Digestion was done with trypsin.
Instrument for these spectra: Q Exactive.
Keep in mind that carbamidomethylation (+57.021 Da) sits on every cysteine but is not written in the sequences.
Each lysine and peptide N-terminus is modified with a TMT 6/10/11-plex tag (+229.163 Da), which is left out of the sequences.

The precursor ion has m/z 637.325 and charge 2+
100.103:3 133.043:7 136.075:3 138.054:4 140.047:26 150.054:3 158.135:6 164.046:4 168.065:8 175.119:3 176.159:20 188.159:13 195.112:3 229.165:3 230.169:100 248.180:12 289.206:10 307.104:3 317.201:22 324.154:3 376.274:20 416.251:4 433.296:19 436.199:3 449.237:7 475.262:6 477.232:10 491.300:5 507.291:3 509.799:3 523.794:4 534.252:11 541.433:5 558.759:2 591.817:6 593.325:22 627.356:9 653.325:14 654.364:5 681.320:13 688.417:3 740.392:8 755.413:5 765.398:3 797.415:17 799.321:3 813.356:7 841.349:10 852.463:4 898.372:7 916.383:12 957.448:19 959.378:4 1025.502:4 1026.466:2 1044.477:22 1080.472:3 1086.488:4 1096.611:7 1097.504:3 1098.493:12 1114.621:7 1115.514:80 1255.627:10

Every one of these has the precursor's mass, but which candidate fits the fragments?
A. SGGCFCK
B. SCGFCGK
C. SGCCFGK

B: SCGFCGK.

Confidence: 99%
Identified fragments: 133.043 = imm. C(cam) | 230.169 = whole tag | 289.206 = a1 | 317.201 = b1 | 376.274 = y1 | 433.296 = y2 | 449.237 = a2 | 477.232 = b2 | 534.252 = b3 | 593.325 = y3 | 653.325 = a4 | 681.320 = b4 | 740.392 = y4 | 797.415 = y5 | 813.356 = a5 | 841.349 = b5 | 898.372 = b6 | 957.448 = y6